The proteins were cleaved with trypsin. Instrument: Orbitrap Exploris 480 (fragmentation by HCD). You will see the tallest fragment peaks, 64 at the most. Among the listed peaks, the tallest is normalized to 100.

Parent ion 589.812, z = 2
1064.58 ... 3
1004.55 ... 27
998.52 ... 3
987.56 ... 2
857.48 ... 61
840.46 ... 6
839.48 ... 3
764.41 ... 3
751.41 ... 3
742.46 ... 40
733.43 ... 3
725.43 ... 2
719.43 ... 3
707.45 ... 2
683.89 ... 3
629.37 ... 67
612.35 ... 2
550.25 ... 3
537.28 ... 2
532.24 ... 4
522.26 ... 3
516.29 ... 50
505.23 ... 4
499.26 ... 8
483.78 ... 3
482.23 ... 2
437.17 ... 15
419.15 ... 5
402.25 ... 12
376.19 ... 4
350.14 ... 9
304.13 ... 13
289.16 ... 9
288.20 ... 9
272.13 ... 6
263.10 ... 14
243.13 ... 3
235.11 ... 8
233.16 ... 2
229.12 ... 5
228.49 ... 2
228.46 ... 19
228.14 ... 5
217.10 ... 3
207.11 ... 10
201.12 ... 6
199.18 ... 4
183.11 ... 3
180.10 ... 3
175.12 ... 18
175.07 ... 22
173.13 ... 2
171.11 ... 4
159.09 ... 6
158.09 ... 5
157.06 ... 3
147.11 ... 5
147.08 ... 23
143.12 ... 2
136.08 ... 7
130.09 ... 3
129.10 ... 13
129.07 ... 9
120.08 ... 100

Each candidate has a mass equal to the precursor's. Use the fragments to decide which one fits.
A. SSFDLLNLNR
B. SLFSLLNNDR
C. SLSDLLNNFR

It's A: SSFDLLNLNR.

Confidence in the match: high
Fragment ions: 120.08 is imm F, 629.37 is y5, 857.48 is y7, 516.29 is y4, 742.46 is y6, 1004.55 is y8, 147.08 is a2, 175.07 is b2, 175.12 is y1, 437.17 is b4, 263.10 is internal FD, 304.13 is b3-H2O, 402.25 is y3, 207.11 is internal SF-CO, 350.14 is internal SFD, 289.16 is y2, 235.11 is internal SF, 499.26 is y4-NH3, 201.12 is internal DL-CO, 272.13 is y2-NH3, 840.46 is y7-NH3, 228.14 is internal LN, 419.15 is b4-H2O, 229.12 is internal DL, 158.09 is y1-NH3, 376.19 is internal FDL, 532.24 is b5-H2O, 550.25 is b5, 522.26 is a5, 157.06 is b2-H2O, 612.35 is y5-NH3, 725.43 is y6-NH3